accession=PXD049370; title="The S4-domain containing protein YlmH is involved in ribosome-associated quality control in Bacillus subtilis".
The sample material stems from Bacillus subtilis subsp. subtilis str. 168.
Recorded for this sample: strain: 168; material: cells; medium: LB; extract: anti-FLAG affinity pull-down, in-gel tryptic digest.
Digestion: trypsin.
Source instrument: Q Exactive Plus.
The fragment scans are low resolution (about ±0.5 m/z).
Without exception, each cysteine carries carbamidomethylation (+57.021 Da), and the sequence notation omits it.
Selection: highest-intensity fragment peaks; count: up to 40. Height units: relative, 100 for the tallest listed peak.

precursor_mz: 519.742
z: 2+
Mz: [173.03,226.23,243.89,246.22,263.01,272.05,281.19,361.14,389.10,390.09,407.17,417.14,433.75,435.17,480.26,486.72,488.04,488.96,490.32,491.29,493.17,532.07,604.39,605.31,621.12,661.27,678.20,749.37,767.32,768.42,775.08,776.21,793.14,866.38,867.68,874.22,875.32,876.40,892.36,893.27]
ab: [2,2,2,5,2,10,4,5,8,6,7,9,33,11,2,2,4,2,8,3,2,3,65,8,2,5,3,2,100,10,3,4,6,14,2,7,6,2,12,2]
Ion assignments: 246.22 (y2 +VK) | 361.14 (y3 +D) | 490.32 (y4 +E) | 604.39 (y5 +N) | 767.32 (y6 +Y) | 866.38 (y7 +V) | 433.75 (y7^2) | 173.03 (b2 +GD) | 272.05 (b3 +V) | 435.17 (b4 +Y) | 678.20 (b6 +NE) | 793.14 (b7 +D) | 892.36 (b8 +V) | 417.14 (b4-H2O) | 661.27 (b6-NH3) | 776.21 (b7-NH3) | 407.17 (a4) | 605.31 (y5 13C) | 768.42 (y6 13C) | 893.27 (b8 13C)
Peptide matches: {"GDVYNEDVK": 0.99}
Modified residues: none
Calculated monoisotopic mass: 1037.4666 Da
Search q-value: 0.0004
Taxon: Bacillus subtilis
Residues the ladder does not order: G1-D2